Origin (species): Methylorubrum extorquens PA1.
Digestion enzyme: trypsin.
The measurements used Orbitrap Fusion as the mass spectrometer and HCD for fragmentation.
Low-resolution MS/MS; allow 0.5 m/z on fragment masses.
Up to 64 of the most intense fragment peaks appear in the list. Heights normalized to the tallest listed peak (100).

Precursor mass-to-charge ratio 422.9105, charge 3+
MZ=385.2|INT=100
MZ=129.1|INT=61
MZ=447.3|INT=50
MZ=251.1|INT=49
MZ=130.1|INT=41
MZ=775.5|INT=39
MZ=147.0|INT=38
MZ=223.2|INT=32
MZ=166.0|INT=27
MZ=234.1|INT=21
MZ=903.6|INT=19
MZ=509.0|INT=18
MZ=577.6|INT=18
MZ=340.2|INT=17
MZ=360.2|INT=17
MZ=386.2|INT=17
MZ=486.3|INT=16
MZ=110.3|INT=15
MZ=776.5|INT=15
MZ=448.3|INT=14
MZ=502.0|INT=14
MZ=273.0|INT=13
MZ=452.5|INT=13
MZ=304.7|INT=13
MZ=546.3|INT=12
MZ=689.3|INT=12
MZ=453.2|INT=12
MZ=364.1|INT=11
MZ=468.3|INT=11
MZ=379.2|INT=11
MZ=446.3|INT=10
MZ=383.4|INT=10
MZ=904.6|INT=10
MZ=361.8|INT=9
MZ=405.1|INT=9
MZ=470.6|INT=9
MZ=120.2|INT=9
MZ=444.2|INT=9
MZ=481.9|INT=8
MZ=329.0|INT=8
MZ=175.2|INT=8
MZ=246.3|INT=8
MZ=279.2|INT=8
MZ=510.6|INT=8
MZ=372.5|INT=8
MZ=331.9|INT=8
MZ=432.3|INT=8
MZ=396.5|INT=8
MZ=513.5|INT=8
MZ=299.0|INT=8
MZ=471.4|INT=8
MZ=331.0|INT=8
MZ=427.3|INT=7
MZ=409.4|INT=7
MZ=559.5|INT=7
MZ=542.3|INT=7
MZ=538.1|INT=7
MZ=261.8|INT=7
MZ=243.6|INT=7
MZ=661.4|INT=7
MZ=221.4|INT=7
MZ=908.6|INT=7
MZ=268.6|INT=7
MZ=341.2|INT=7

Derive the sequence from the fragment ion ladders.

From precursor m/z 422.9105 and charge 3+, the neutral mass comes to 1265.710 Da.

y-ion ladder, read starting at the C-terminus, from H2O plus a proton (19.018):
y1 147.0: +128.0 = K/Q
y2 246.3: +99.3 = V
y 360.2: +113.9 = possibly N, or G + G
y 447.3: +87.1 = S
y 546.3: +99.0 = V
y 661.4: +115.1 = D
y 775.5: +114.1 = possibly N, or G + G
y 903.6: +128.1 = K/Q
Intact peptide (MH+) less the final y ion: 363.1 = an unassigned stretch

b-ion series, N-terminus onward, starting at 1.007 (a proton):
b2 251.1: +250.1 = a mass that would fit H + L/I, or S + Y
b3 364.1: +113.0 = L/I

Reading, N- to C-terminus: (250.1 Da)L(K/Q)(114.1 Da)DVS(113.9 Da)V(K/Q) (unresolved stretches are given as masses). Any L could be I.

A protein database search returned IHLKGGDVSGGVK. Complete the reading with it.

The gap of 250.1 is IH, calculated 250.143.
The gap of 114.1 is GG, calculated 114.043.
The gap of 113.9 is GG, calculated 114.043.
Whole peptide: calculated 1265.709 Da, measured 1265.710.

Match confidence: 0.99
Assigned peaks:
147.0	y1
246.3	y2
360.2	y4
447.3	y5
546.3	y6
661.4	y7
775.5	y9
903.6	y10
452.5	y10^2
509.0	y11^2
577.6	y12^2
385.2	y12^3
251.1	b2
364.1	b3
129.1	y1-18
223.2	a2
110.3	immonium H
448.3	y5 isotope
776.5	y9 isotope
904.6	y10 isotope